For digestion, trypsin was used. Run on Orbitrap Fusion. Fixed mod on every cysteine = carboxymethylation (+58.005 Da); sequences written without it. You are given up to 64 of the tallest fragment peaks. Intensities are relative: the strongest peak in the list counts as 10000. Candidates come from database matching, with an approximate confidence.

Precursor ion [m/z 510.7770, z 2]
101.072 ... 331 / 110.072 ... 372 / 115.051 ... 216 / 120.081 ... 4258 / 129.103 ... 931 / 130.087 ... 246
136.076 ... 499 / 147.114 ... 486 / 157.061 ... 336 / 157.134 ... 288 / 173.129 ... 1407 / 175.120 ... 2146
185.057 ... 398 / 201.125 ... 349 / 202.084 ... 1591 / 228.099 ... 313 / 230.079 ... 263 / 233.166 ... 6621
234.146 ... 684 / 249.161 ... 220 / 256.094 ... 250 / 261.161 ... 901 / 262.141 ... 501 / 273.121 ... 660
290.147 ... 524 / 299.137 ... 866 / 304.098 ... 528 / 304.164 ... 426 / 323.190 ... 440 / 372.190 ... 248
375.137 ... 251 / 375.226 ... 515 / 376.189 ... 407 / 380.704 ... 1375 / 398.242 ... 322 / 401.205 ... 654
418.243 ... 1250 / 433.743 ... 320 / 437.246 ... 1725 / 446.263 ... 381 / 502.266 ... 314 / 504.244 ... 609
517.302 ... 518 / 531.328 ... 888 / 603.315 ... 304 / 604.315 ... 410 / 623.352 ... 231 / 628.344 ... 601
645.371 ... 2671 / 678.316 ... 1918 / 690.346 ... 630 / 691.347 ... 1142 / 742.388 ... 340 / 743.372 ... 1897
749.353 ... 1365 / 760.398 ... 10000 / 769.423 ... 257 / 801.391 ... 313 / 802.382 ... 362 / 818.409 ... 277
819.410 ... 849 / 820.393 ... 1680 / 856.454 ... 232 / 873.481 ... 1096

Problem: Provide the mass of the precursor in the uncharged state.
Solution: The expression (m/z − 1.00728) × 2 evaluates to 1019.539 Da.

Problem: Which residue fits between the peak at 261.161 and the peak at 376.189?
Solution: The difference is 115.028, which corresponds to aspartate (D), residue mass 115.027.

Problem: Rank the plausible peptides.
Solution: FIDNLKDR
Match probability: 99%
Close rivals: none

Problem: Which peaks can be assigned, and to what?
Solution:
| m/z | ion |
|---|---|
| 175.120 | y1 |
| 290.147 | y2 |
| 418.243 | y3 |
| 531.328 | y4 |
| 645.371 | y5 |
| 323.190 | y5^2+ |
| 760.398 | y6 |
| 380.704 | y6^2+ |
| 873.481 | y7 |
| 437.246 | y7^2+ |
| 261.161 | b2 |
| 376.189 | b3 |
| 603.315 | b5 |
| 273.121 | y2-17 |
| 628.344 | y5-17 |
| 742.388 | y6-18 |
| 743.372 | y6-17 |
| 372.190 | y6-17^2+ |
| 856.454 | y7-17 |
| 233.166 | a2 |
| 502.266 | precursor-17^2+ |
| 202.084 | internal DN-28 |
| 230.079 | internal DN |
| 120.081 | imm(F) |

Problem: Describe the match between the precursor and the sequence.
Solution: Referenced to the computed m/z of 510.7773, the error is -0.5 ppm.

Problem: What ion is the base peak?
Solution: What appears at m/z 760.398 is y6, namely the last 6 residues (DNLKDR), charge 1+.

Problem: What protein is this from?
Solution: Collagen alpha-1(VI) chain (A0A480QX91), residues 69 to 76 (other genes whose proteins hold it: 8).